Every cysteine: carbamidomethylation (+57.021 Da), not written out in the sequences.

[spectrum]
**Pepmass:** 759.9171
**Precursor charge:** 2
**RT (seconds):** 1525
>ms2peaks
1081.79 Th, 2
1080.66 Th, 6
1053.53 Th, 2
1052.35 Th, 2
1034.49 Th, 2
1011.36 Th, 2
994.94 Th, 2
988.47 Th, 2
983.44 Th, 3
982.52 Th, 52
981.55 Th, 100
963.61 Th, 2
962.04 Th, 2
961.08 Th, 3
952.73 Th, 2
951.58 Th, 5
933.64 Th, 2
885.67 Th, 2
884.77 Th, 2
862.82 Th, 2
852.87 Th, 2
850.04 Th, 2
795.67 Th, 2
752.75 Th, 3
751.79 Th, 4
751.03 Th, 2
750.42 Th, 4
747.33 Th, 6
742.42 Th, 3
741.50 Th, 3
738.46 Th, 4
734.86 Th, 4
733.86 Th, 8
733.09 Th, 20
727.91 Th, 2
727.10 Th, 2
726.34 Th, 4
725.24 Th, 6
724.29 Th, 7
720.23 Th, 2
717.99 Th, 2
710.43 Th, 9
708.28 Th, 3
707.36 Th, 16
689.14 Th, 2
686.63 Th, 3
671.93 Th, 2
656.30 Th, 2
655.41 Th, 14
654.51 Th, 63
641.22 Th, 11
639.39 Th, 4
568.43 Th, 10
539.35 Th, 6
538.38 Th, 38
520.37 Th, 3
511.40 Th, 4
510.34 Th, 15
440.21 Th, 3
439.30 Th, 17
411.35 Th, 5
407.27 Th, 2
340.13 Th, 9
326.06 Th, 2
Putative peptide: VPELVPSASAPGAPAR
Est. probability: 98%
Other candidates: none close
Modified residues: none
Precursor error: -0.4 ppm
Explained intensity: 53%
Protein match: GTP 3',8-cyclase (moaA, A0AAC9QUP3)
Residues: 212-227
Stretches of unproven order: P2-L4, P6-S9, P11-R16
Identified fragments:
- 568.43: y6
- 639.39: y7
- 981.55: y11
- 1080.66: y12
- 710.43: y15++
- 439.30: b4
- 538.38: b5
- 951.58: b10
- 520.37: b5-H2O
- 933.64: b10-H2O
- 411.35: a4
- 510.34: a5
- 751.03: precursor-H2O++
- 440.21: b4 iso1
- 539.35: b5 iso1
- 952.73: b10 iso1
- 982.52: y11 iso1
- 1081.79: y12 iso1

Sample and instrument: The material is from Eubacterium limosum. Experimental condition: strain: ATCC 8486; material: cells; medium: defined medium with 50 mM proline betaine; treatment: growth substrate proline betaine. Enzyme: trypsin. Instrument | Orbitrap Fusion. The fragment scans are low resolution (about ±0.5 m/z).